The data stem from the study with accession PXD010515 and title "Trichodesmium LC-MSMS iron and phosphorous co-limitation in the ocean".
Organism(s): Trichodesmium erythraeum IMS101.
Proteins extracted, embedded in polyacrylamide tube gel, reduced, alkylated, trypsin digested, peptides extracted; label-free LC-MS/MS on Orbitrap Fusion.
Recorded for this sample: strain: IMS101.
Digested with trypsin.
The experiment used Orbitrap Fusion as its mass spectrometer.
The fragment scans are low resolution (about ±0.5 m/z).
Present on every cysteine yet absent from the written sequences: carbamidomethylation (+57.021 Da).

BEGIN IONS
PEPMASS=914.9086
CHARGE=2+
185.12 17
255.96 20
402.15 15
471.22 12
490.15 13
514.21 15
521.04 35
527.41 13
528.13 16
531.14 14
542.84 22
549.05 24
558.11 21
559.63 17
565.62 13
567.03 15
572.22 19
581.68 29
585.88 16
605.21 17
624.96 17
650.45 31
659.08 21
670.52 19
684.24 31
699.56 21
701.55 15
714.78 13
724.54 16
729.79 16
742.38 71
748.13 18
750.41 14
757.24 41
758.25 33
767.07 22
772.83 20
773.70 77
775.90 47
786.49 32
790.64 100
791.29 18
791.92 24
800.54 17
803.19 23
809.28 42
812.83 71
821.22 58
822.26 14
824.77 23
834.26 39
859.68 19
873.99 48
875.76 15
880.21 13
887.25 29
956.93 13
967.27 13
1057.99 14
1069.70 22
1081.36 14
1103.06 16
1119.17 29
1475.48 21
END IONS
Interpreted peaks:
* 724.54 = y6
* 821.22 = y7 +P
* 185.12 = b2 +LA
* 255.96 = b3 +A
* 605.21 = a6
* 822.26 = y7 M+1
Best match: LAAVDYM(+15.99)EVPEEM(+15.99)GSR (90%)
Elemental formula: C76H121N19O29S2 | Monoisotopic mass: 1827.8019 Da | Bonds covered: 4 of 15 | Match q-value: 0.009 | Source protein: DSH-like (Tery_3461, Q10YX1) | Organism: Trichodesmium erythraeum | Precursor neutral mass: 1827.803 Da | Stretches of unproven order: L1-A2, V4-V9, E11-R16